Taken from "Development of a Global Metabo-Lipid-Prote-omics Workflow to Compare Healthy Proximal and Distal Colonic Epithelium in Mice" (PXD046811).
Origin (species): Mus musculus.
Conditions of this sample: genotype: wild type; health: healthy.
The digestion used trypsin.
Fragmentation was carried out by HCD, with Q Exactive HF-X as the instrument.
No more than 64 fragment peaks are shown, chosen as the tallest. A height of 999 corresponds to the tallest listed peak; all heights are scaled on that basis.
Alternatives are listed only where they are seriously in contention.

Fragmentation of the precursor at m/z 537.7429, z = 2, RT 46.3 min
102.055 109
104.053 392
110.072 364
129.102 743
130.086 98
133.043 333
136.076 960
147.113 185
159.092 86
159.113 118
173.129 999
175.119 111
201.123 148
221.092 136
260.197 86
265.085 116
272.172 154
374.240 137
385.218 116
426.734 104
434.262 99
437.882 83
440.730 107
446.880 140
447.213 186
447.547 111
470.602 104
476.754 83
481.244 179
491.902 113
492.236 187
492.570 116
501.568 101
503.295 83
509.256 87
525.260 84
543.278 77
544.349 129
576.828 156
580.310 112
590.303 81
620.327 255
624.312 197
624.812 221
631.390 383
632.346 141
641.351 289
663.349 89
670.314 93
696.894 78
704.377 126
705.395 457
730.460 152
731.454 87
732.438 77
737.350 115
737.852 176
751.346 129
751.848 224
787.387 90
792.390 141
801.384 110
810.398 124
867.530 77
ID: TIHEVTEMD (50%)
Observed mass: 1073.471 Da
Peaks accounted for: y2 at 265.09 | b4 at 481.24 | b5 at 580.31 | b7 at 810.40 | b6-H2O at 663.35 | b7-H2O at 792.39 | immonium E at 102.06 | immonium M at 104.05 | immonium H at 110.07